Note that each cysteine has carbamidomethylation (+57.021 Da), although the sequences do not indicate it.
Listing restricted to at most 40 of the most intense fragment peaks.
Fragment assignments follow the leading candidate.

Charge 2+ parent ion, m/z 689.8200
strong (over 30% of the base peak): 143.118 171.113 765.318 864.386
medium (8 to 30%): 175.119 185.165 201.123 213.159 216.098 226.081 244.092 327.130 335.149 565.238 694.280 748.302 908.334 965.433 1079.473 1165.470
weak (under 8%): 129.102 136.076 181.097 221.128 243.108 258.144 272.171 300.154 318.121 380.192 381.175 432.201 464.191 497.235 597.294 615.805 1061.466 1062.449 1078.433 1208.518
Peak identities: 143.118 [a_2], 171.113 [b_2], 175.119 [y_1], 201.123 [int. TV], 216.098 [int. NT], 226.081 [int. EN-18], 244.092 [int. EN], 300.154 [b_3], 318.121 [y_2-17], 335.149 [y_2], 464.191 [y_3], 497.235 [b_5-18], 565.238 [y_4], 694.280 [y_5], 765.318 [y_6], 864.386 [y_7], 965.433 [y_8], 1061.466 [y_9-18], 1062.449 [y_9-17], 1079.473 [y_9], 1208.518 [y_10]
Peptide: GLENTVAETECR
Confidence: near certain
Calculated monoisotopic mass: 1377.6194 Da
Share of listed intensity explained: 74%
Bonds covered: 10 of 11
Organism: Homo sapiens
Measured neutral mass: 1377.625 Da
Order not shown by the fragments: G1-L2

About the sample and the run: The sample was sourced from Homo sapiens. Sample details: material: urine; clinical group: healthy; extract: protein fraction (ultrafiltration retentate, digested); fraction: fraction 3-5; method: LC-MS/MS, Q Exactive. How were the ions fragmented? By HCD.